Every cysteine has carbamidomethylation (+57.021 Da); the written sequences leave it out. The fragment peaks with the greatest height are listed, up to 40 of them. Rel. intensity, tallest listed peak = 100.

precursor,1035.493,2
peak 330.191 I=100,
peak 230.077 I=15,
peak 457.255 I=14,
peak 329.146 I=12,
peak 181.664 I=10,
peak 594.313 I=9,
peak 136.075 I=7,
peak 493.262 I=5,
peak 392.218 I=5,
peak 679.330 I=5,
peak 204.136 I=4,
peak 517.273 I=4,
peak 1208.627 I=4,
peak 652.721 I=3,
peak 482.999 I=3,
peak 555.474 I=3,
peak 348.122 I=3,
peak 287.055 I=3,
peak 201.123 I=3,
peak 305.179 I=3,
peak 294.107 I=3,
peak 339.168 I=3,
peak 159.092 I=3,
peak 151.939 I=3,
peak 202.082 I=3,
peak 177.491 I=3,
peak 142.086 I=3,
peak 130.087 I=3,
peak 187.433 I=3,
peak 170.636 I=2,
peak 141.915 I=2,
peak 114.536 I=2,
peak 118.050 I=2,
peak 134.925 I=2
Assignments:
204.136,y2
305.179,y3
392.218,y4
493.262,y5
594.313,y6
230.077,b2
329.146,b3
130.087,y1-NH3
202.082,a2
136.075,Y immonium
159.092,W immonium
Proposed sequence: NDVADYLAGSGWQVTTSTGK
Estimated confidence: 90%
Mods: none
Elemental formula: C89H136N24O33
Cleavages seen: 7 of 19
Protein match: Putative S-adenosyl-L-methionine-dependent methyltransferase Rv3399 (Rv3399, P9WFH1)
Residues: 299-318
Precursor neutral mass: 2068.971 Da

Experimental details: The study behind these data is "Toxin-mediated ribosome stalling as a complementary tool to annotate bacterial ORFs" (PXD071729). Species: Mycobacterium tuberculosis H37Rv. Cultures induced with anhydrotetracycline 36 h, labelled with azidohomoalanine 12 h; newly synthesized proteins captured on alkyne click-chemistry resin, on-column trypsin digestion; label-free LC-MS/MS on Orbitrap Eclipse. Digest: trypsin. MS/MS acquired on Orbitrap Eclipse.